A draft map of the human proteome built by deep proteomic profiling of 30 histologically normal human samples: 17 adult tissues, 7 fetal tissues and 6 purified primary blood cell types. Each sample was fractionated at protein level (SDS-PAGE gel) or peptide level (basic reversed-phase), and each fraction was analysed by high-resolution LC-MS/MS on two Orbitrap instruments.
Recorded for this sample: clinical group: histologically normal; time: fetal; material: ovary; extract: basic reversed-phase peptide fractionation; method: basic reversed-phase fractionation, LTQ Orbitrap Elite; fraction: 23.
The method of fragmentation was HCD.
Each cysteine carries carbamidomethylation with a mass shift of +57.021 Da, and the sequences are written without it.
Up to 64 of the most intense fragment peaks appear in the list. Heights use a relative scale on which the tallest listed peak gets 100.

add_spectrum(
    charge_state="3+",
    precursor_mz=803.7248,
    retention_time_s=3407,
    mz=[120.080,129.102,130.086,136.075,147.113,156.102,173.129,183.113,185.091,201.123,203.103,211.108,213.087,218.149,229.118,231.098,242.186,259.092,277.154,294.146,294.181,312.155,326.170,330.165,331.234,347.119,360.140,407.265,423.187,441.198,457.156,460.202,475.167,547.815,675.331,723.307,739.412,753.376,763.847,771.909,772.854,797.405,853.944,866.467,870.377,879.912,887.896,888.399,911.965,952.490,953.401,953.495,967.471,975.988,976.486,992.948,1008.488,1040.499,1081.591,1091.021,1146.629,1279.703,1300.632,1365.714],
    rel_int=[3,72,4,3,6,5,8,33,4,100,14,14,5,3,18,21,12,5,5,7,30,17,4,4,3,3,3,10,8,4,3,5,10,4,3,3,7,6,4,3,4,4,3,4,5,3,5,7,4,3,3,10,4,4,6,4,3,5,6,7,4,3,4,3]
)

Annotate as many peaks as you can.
[(120.080, "F immonium"), (201.123, "a2"), (203.103, "int TE-CO"), (211.108, "b2-H2O"), (213.087, "int TE-H2O"), (229.118, "b2"), (231.098, "int TE"), (242.186, "int LK"), (259.092, "int EE"), (277.154, "y2-NH3"), (294.181, "y2"), (312.155, "b3-H2O"), (330.165, "b3"), (347.119, "int GSSD"), (360.140, "int TEE"), (407.265, "y3"), (441.198, "b4-H2O"), (475.167, "int TEED"), (753.376, "y7"), (763.847, "b13-NH3++"), (797.405, "y14++"), (853.944, "y15++"), (866.467, "y8"), (953.495, "y9"), (967.471, "y17-NH3++"), (975.988, "y17++"), (976.486, "y17++ isotope"), (992.948, "b18-H2O++"), (1040.499, "y18++"), (1081.591, "y10"), (1091.021, "y19++"), (1365.714, "y12")]

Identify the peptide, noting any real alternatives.
EVTEEDLNNHFKSLGSSDLKF
Posterior probability: 0.99

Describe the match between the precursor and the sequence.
+1.2 ppm, based on a calculated m/z of 803.7238.

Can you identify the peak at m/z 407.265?
m/z 407.265 is y3: the last 3 residues (LKF), charge 1+.

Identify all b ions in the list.
b2 and b3.